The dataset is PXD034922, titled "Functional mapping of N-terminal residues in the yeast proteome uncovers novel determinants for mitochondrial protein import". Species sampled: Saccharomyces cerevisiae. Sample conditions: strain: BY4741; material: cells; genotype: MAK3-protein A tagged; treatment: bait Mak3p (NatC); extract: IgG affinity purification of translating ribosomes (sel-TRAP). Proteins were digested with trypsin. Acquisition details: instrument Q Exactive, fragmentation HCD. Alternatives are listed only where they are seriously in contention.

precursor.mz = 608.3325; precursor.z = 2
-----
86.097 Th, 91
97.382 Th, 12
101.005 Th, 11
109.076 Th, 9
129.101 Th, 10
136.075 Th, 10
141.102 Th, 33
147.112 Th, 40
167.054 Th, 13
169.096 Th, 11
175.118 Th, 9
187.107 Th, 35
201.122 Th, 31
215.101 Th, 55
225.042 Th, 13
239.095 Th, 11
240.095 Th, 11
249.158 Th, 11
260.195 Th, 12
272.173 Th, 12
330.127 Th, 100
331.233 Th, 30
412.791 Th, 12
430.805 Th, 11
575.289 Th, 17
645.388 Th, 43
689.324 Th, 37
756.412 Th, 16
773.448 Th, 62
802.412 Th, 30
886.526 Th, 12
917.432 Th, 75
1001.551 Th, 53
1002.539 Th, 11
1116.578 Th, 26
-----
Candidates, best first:
1. VDDLQNSIALK [near certain, 99%]
Mods: none
Mass error: -0.2 ppm
Matched intensity: 63%
Bond coverage: 8 of 10
Protein match: Protein PAM1 (PAM1, P37304)
Residues: 362-372
Taxon: Saccharomyces cerevisiae
Precursor neutral mass: 1214.650 Da
Assigned peaks: 86.097 imm L/I; 129.101 y1-H2O; 147.112 y1; 187.107 a2; 201.122 SI internal; 215.101 b2; 260.195 y2; 330.127 b3; 331.233 y3; 645.388 y6; 756.412 y7-NH3; 773.448 y7; 886.526 y8; 1001.551 y9; 1116.578 y10